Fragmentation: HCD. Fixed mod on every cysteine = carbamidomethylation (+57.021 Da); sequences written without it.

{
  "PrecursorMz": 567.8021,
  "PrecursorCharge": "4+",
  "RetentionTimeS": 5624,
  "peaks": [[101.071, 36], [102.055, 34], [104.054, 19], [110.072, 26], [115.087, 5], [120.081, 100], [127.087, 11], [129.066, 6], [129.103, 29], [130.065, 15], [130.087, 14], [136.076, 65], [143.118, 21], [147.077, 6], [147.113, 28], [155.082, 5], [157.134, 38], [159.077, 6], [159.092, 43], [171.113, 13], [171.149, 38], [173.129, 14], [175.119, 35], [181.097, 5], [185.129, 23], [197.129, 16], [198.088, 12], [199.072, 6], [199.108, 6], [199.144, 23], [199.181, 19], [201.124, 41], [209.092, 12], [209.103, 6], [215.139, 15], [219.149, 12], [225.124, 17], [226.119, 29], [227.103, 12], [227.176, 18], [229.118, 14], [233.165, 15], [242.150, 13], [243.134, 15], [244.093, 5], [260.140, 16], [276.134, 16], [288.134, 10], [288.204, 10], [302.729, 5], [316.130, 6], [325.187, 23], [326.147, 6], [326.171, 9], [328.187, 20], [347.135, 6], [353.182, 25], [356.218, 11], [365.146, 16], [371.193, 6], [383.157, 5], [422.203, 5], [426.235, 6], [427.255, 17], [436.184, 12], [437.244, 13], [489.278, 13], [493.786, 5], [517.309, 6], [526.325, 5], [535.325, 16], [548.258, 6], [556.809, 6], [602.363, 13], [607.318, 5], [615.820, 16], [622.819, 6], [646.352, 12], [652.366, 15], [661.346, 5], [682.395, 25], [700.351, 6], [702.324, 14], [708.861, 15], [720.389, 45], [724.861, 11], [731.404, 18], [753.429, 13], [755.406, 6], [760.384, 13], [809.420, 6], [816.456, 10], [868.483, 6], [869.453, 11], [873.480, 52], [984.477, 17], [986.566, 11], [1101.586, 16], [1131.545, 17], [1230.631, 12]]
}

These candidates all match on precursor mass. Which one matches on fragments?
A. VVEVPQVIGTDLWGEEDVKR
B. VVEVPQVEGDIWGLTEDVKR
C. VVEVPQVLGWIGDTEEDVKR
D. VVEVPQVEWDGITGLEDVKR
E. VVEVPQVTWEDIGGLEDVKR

E = VVEVPQVTWEDIGGLEDVKR. Match counts for b and y ions: 7 for A, 7 for B, 7 for C, 8 for D and 16 for E.

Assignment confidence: 99%
Peak labels: y8 (873.480), Imm-W (159.092), a2 (171.149), Imm-Q (101.071), y1 (175.119), Imm-E (102.055), int(VPQ) (325.187), b2 (199.144), b3 (328.187), b4 (427.255), y10 (1101.586), y11++ (615.820), b6 (652.366), y12++ (708.861), y8++ (437.244), y5 (646.352), y11 (1230.631), y9 (986.566), y7 (816.456), int(EVP) (326.171), y12-NH3++ (700.351), y4 (517.309), int(PQVT) (426.235), y9++ (493.786)